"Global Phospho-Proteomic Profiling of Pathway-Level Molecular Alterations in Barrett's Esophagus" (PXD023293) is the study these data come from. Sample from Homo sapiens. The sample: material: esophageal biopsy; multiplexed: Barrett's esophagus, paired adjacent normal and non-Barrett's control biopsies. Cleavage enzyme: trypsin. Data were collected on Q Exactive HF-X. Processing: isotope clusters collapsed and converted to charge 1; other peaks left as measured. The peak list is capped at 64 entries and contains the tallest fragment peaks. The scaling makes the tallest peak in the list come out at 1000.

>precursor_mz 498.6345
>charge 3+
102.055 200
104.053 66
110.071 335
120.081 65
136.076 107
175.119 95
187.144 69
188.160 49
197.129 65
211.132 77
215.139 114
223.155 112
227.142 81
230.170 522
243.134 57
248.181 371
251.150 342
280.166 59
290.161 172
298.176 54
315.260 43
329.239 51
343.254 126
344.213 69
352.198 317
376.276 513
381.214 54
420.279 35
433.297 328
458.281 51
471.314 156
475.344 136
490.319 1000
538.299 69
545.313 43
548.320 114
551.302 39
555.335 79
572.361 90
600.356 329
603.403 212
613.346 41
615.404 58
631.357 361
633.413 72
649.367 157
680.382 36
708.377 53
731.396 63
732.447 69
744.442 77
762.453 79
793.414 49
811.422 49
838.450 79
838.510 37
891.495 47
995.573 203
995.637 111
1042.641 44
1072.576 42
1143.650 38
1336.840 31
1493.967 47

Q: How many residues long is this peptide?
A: 12 residues.

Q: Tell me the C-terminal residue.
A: Lysine, K.

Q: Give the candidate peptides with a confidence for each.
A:
  HLTPVTLELGGK[TMT6plex], probability 0.99

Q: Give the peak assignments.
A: 490.319 y3 | 230.170 intact tag | 376.276 y1 | 631.357 b6-H2O | 251.150 b2 | 110.071 imm(H) | 433.297 y2 | 352.198 b3 | 603.403 y4 | 102.055 imm(E) | 649.367 b6 | 548.320 b5 | 215.139 int LT | 223.155 a2 | 762.453 b7 | 744.442 b7-H2O | 732.447 y5 | 187.144 int LT-CO | 197.129 int PV | 280.166 int TPV-H2O | 243.134 int LE | 298.176 int TPV | 891.495 b8

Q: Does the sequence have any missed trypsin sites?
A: It has none.

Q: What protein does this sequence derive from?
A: Aldehyde dehydrogenase, dimeric NADP-preferring (ALDH3A1, P30838), residues 203 to 214 (shared; other genes: 3).

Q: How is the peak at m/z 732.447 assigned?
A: m/z 732.447 = y5; the last 5 residues (ELGGK), charge 1+.

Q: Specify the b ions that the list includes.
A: b2, b3, b5, b6, b7 and b8.